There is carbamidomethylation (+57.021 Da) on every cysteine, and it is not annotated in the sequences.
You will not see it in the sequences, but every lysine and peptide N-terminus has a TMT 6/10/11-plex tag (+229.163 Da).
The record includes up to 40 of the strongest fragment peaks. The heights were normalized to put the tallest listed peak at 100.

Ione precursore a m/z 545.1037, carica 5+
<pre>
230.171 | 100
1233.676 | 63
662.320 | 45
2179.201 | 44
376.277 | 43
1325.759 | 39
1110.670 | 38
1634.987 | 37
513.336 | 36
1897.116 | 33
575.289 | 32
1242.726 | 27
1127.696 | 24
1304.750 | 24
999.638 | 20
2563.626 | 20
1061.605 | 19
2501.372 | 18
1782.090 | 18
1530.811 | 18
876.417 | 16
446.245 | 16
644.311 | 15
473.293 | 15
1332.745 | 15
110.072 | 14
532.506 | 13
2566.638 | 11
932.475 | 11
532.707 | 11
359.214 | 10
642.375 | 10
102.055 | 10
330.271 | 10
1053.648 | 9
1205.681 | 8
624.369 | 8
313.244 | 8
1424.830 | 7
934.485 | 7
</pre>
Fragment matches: 376.28 -> y1 +K | 513.34 -> y2 +H | 642.38 -> y3 +E | 999.64 -> y4 +K | 1127.70 -> y5 +Q | 1242.73 -> y6 +D | 359.21 -> b1 +E | 446.25 -> b2 +S | 575.29 -> b3 +E | 662.32 -> b4 +S | 876.42 -> b6 +VD | 1233.68 -> b7 +K | 1332.75 -> b8 +V | 624.37 -> y3-H2O | 1110.67 -> y5-NH3 | 1325.76 -> y7-CH4SO | 1424.83 -> y8-CH4SO | 1782.09 -> y9-CH4SO | 1897.12 -> y10-CH4SO | 644.31 -> b4-H2O | 1530.81 -> b10-CH4SO | 1205.68 -> a7 | 1304.75 -> a8 | 473.29 -> internal-DK | 102.06 -> imm(E) | 110.07 -> imm(H) | 230.17 -> whole tag
Peptide: ESESVDKVM(ox)DQKEHK - 99%
Mods: oxidation on M9
Monoisotopic mass: 2720.4826 Da
Cleavages seen: 13 of 14
Source protein: Heterogeneous nuclear ribonucleoprotein D0 (HNRNPD, Q14103)
Residues: 147-161
Stretches of unproven order: V5-D6

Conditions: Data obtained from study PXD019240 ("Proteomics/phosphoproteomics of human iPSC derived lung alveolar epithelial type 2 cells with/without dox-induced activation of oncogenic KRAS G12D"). The sample originates from Homo sapiens. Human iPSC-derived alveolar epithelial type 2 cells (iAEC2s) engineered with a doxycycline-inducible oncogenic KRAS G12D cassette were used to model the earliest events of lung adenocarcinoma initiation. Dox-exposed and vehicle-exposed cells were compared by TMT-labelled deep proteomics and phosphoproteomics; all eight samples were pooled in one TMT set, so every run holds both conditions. Experimental condition: strain: iPSC line with NKX2-1 GFP and SFTPC tdTomato reporters; material: iPSC-derived alveolar epithelial type 2 cells; genotype: doxycycline-inducible KRAS G12D in AAVS1; extract: whole proteome; tmt mix: doxycycline vs vehicle. Digestion enzyme: trypsin. Mass spectrometer: Q Exactive HF-X. These are deconvoluted peaks, so an ion of higher charge, the precursor included, can appear at its 1+ m/z.